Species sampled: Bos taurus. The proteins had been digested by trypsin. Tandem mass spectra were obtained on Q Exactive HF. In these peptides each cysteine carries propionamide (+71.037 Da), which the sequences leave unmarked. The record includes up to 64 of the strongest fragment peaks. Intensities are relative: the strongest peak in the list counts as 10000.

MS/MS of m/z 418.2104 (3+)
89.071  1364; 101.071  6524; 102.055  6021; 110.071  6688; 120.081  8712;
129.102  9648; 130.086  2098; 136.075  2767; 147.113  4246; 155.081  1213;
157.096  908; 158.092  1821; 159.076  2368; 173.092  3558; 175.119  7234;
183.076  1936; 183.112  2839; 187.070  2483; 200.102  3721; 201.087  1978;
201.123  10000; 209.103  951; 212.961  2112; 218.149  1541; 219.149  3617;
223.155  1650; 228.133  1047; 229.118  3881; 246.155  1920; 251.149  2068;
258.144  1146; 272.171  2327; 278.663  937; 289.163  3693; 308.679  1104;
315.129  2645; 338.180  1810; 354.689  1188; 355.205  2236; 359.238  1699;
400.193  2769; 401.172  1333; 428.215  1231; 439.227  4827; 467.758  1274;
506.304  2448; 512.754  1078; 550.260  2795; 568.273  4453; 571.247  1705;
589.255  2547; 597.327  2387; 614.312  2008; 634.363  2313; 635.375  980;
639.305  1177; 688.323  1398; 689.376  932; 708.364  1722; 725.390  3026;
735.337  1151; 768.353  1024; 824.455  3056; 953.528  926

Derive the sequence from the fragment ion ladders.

Neutral mass 1251.609 Da (precursor m/z 418.2104, 3+).

In the y series, reading runs from the C-terminus and begins at water plus a proton (19.018):
y1 175.119: +156.101 = R
y2 338.180: +163.061 = Y
y3 439.227: +101.047 = T
y4 568.273: +129.046 = E
y5 639.305: +71.032 = A
y6 768.353: +129.048 = E
Mass difference, last y ion to MH+: 484.26 = an unread stretch

b series, N-terminal end first, starting from the mass of a proton (1.007):
b2 229.118: +228.111 = a mass that would fit D + L/I, or E + V, or M + P
b ion 614.312: +385.194 = an unread stretch

Across the two ladders, b 229.118 to the complement of y 768.353: 256.15 = a mass that would fit K + Q

Reading, N- to C-terminus: [228.111][256.15]EAETYR (unresolved stretches are given as masses).

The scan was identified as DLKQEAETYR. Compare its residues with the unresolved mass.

DL accounts for the 228.111 gap (calc. 228.111).
KQ accounts for the 256.15 gap (calc. 256.154).
Peptide mass: 1251.610 Da (calculated).

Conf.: very strong
Explained peaks:
101.071  immonium Q
102.055  immonium E
136.075  immonium Y
158.092  y1-NH3
175.119  y1
201.123  a2
229.118  b2
338.180  y2
439.227  y3
512.754  y8^2+
550.260  y4-H2O
568.273  y4
614.312  b5
639.305  y5
768.353  y6
Likely co-fragmented peptide: LDAQVQELHAK, 3+, precursor 417.89. Ions: y1 147.113, y2 218.149, y3 355.205, b4 428.215, y6 725.390, y7 824.455